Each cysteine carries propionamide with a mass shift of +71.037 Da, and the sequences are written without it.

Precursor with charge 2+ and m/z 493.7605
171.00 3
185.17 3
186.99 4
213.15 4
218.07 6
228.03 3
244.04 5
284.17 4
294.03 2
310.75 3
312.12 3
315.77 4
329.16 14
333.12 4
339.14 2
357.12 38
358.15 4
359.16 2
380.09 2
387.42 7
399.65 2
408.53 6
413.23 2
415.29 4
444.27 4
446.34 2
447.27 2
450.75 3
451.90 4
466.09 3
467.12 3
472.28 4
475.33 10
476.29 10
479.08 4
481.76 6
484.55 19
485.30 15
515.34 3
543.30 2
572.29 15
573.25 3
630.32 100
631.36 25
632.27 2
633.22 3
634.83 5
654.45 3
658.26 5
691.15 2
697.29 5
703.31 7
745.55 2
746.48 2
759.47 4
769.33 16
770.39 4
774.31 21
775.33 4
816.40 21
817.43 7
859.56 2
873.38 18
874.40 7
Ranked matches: {"IVAMGADPGR": 0.90}
Calculated mass: 985.5015 Da
Matched intensity: 47%
Backbone bonds with an ion: 7 of 9
Precursor neutral mass: 985.506 Da
Interpreted peaks:
- 329.16: y3 +PGR
- 572.29: y6 +GAD
- 703.31: y7 +M
- 774.31: y8 +A
- 873.38: y9 +V
- 213.15: b2 +IV
- 284.17: b3 +A
- 415.29: b4 +M
- 472.28: b5 +G
- 543.30: b6 +A
- 658.26: b7 +D
- 312.12: y3-NH3
- 185.17: a2
- 630.32: a7
- 484.55: precursor-H2O²⁺
- 573.25: y6 isotope
- 775.33: y8 isotope
- 874.40: y9 isotope

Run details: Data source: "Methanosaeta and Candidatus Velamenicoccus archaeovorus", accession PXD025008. Conditions of this sample: run type: fraction series; organism: Methanosaeta and Candidatus Velamenicoccus archaeovorus (enrichment culture); material: cells; medium: methanogenic medium with limonene as carbon source; fraction: gel slice 02. The proteins underwent trypsin digestion. How were the spectra acquired? On LTQ Orbitrap Velos, using CID. Fragments were measured at unit resolution, so match them within 0.5 m/z.